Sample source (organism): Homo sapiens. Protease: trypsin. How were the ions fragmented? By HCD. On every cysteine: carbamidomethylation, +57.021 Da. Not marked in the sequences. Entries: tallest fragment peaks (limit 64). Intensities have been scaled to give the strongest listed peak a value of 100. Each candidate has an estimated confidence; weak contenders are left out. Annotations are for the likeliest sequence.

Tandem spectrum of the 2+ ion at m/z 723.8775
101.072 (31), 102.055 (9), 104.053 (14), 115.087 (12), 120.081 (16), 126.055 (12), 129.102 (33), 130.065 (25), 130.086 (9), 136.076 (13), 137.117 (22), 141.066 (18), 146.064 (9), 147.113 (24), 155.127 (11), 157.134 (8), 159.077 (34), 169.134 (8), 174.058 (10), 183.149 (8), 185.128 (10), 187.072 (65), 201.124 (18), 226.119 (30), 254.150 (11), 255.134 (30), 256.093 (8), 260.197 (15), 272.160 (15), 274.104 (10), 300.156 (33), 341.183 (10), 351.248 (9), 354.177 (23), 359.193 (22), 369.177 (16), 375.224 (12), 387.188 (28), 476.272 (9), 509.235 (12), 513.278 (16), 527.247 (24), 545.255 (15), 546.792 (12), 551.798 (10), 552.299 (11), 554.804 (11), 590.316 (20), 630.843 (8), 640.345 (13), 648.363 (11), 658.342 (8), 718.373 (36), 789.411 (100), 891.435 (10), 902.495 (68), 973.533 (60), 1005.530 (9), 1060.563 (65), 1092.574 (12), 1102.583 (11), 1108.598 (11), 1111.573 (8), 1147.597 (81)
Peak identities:
y1 147.113
y2 260.197
y3 375.224
y4 476.272
y5 590.316
y6 718.373
y7 789.411
y8 902.495
y9 973.533
y10 1060.563
y11 1147.597
y12²⁺ 630.843
b2 187.072
b3 300.156
b4 387.188
b6 545.255
b7 658.342
y1-H2O 129.102
y1-NH3 130.086
b4-H2O 369.177
b6-H2O 527.247
a2 159.077
a3 272.160
a4 359.193
int. AL-CO 157.134
int. AL 185.128
int. LS 201.124
imm(Q) 101.072
Peptide matches:
#1 N(+0.98)ALSSALAQNTDLK - 0.99
Chemical formula: C60H103N17O24
Calculated mass: 1445.7362 Da
Error: +2.9 ppm
Share of listed intensity explained: 65%
From protein: Oxysterol-binding protein-related protein 3 (OSBPL3, Q9H4L5)
Position in protein: 382-395
Observed mass: 1445.740 Da
Order not shown by the fragments: N1-A2